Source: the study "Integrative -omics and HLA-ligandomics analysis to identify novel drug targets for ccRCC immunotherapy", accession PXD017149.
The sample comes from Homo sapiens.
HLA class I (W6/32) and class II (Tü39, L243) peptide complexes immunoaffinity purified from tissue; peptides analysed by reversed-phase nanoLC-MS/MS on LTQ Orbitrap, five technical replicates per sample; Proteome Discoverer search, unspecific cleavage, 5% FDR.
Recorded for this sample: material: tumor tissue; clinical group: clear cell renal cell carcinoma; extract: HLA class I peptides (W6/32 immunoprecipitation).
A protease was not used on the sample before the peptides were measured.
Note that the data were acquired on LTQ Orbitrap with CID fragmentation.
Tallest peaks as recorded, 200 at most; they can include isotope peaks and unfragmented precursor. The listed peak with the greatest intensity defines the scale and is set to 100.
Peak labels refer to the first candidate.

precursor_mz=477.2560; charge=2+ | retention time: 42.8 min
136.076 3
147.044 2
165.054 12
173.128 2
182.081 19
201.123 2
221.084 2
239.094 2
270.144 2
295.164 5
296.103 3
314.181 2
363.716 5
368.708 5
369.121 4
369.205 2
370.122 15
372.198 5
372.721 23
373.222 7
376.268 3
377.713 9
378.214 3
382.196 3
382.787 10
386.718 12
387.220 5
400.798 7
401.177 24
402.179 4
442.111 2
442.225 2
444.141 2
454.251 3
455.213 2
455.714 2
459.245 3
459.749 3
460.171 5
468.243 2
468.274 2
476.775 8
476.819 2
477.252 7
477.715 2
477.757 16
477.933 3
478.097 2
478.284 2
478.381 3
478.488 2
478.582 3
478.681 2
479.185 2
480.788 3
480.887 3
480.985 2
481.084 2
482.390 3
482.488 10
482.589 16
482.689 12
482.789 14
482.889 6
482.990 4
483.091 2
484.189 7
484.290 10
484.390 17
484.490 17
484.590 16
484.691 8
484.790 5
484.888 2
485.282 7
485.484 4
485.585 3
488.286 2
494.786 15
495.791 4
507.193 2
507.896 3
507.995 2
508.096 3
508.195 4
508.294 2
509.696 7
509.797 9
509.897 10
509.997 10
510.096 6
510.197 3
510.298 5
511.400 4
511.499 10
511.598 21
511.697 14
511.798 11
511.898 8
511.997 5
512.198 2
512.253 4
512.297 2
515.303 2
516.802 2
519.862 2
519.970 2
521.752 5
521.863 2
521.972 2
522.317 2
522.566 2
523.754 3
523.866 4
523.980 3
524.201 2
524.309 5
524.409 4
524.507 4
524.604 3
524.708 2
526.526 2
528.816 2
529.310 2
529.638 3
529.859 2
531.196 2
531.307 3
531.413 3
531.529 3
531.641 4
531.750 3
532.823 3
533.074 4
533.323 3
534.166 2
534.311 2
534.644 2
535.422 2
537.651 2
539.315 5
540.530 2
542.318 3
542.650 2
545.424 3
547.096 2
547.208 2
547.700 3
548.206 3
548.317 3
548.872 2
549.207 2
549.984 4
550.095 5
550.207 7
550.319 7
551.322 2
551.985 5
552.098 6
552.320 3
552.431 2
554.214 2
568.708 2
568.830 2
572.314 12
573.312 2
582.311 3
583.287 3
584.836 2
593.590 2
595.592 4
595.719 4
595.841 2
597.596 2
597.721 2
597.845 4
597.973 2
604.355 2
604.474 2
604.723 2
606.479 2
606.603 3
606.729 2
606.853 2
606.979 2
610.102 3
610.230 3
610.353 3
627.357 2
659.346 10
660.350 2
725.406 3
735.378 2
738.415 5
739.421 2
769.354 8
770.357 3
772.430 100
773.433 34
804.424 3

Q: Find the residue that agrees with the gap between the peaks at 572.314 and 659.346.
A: The spacing of 87.032 matches serine (S), whose residue mass is 87.032.

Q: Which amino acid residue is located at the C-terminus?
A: Tyrosine [Y].

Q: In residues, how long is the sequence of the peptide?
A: Residues: 8.

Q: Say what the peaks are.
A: y1+ +Y 182.08 | y2+ +I 295.16 | y3+ +S 382.20 | y5+ +IS 582.31 | y6+ +R 738.42 | b3+ +SQR 372.20 | b4+ +I 485.28 | b5+ +S 572.31 | b6+ +S 659.35 | b7+ +I 772.43 | b7++ 386.72 | b7-H2O++ 377.71 | prec++ 477.25 | imm. Y 136.08 | b7-H2O++ isotope 378.21 | b7++ isotope 387.22 | b5+ isotope 573.31 | b6+ isotope 660.35 | y6+ isotope 739.42 | b7+ isotope 773.43

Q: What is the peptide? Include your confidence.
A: SQRISSIY (very high, 99%)

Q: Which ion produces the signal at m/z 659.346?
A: m/z 659.346 is assigned as b6+, that is, the first 6 residues (SQRISS), charge 1+.